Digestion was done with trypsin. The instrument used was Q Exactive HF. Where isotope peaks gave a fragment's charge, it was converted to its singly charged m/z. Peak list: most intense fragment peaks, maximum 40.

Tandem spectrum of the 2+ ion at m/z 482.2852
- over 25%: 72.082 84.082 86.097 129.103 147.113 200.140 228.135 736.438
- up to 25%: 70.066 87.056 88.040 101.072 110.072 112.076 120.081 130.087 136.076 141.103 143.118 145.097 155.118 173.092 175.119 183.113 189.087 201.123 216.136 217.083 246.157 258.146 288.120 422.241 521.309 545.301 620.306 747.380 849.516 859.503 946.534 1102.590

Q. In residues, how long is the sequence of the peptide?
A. It contains 8 residues.

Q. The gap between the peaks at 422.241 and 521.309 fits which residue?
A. Subtraction gives 99.068, which matches the residue mass of valine (V) (99.068).

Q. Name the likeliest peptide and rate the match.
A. NLSKVFQK [almost certain]

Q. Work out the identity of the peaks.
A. 72.082 -> immonium V | 84.082 -> immonium K-NH3 | 86.097 -> immonium L/I | 87.056 -> a1 | 101.072 -> immonium Q | 120.081 -> immonium F | 129.103 -> y1-H2O | 130.087 -> y1-NH3 | 147.113 -> y1 | 183.113 -> internal LS-H2O | 200.140 -> a2 | 201.123 -> internal LS | 216.136 -> internal SK | 228.135 -> b2 | 258.146 -> y2-NH3 | 422.241 -> y3 | 521.309 -> y4 | 736.438 -> y6 | 849.516 -> y7

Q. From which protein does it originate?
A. Biotin carboxylase (SMACR_09567, A0A8S8ZG96), residues 872 to 879.